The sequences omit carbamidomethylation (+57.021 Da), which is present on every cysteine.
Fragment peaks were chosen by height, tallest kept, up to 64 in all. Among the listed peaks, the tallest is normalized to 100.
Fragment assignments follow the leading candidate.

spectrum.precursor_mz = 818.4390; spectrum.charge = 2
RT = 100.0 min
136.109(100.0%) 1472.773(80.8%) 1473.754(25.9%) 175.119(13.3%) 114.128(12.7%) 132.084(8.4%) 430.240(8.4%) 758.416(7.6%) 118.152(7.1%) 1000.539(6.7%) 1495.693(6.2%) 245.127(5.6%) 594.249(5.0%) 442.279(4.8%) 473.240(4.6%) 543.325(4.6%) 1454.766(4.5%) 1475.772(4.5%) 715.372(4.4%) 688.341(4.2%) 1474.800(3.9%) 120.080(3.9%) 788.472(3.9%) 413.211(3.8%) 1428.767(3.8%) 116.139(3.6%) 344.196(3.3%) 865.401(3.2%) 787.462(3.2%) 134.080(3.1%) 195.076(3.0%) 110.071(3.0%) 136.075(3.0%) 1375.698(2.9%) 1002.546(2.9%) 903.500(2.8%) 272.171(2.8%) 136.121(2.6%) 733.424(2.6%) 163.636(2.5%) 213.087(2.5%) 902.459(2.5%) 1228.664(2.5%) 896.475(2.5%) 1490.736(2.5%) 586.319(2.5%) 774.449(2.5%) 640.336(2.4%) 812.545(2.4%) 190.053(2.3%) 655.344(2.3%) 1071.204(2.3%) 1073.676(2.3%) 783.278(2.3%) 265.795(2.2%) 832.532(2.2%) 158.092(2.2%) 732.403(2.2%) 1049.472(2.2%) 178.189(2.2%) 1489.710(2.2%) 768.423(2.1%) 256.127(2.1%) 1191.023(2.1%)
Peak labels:
  175.119 y1+ +R
  430.240 y4+ +PAS
  543.325 y5+ +L
  758.416 y7+ +TN
  1000.539 y9+ +LE
  1228.664 y11+ +VE
  1472.773 y13+ +PF
  158.092 y1-NH3+
  245.127 y2-NH3+
  413.211 y4-NH3+
  640.336 y6-NH3+
  1454.766 y13-H2O+
  136.109 a1+
  256.127 internal PAS
  344.196 internal PFV
  473.240 internal PFVE
  586.319 internal PFVEL
  120.080 imm F
Putative IDs:
1. (+32.06)-MPFVELETNLPASR (confidence 90%)
Elemental formula: C73H114[2H]4N18O22S
Calculated mass: 1634.8640 Da
Mass error: -0.3 ppm
Matched intensity: 59%
Bonds covered: 7 of 13
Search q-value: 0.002
Protein match: D-dopachrome decarboxylase (Ddt, O35215)
Species: Mus musculus
Neutral mass: 1634.863 Da

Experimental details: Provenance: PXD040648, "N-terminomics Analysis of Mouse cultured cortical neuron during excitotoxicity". Taxon: Mus musculus. Recorded for this sample: strain: C57BL/6; material: primary cortical neurons (embryonic, 7 days in vitro); medium: neurobasal medium with B27; extract: N-terminal peptide enrichment (TAILS); fraction: fraction 1. Enzymatic digestion was performed using trypsin. Instrument: LTQ Orbitrap (fragmentation by HCD).